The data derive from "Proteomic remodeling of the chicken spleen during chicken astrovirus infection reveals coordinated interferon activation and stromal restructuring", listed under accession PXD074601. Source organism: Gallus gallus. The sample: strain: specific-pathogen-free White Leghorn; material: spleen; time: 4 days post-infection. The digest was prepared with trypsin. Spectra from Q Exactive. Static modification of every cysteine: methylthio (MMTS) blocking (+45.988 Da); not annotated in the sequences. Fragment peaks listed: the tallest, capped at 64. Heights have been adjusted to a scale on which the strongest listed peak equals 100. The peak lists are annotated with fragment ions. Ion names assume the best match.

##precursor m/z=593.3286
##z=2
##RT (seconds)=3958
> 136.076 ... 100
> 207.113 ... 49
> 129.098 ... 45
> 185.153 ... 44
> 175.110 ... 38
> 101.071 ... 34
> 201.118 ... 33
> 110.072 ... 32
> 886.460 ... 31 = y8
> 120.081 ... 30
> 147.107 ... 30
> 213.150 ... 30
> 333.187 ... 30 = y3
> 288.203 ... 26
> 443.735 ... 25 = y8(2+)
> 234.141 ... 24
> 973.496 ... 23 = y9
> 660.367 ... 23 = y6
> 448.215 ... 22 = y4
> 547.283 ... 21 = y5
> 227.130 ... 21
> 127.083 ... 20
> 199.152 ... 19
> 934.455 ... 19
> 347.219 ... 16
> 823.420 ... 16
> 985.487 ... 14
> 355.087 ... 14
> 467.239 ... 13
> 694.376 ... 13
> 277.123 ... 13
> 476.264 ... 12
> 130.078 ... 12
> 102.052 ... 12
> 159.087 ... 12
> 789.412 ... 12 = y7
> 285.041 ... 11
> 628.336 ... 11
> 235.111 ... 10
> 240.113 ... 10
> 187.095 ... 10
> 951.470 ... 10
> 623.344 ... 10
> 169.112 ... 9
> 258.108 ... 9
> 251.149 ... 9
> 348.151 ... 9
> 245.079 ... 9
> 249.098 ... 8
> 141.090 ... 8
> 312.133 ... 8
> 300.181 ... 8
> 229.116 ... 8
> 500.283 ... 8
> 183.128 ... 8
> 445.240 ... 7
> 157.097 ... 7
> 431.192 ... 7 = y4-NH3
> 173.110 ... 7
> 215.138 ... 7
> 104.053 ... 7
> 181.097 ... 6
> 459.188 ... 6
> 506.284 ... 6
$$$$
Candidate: VLSPELVN[+0.9840]GTR, 99%
Modified residues: deamidation on N8
Calculated monoisotopic mass: 1184.6401 Da
Precursor error: +2.1 ppm
Bonds covered: 7 of 10
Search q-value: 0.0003
Protein: Peroxisomal N(1)-acetyl-spermine/spermidine oxidase (PAOX, A0A8V0ZQU7)
Observed mass: 1184.643 Da
Residues the ladder does not order: V1-L2, G9-R11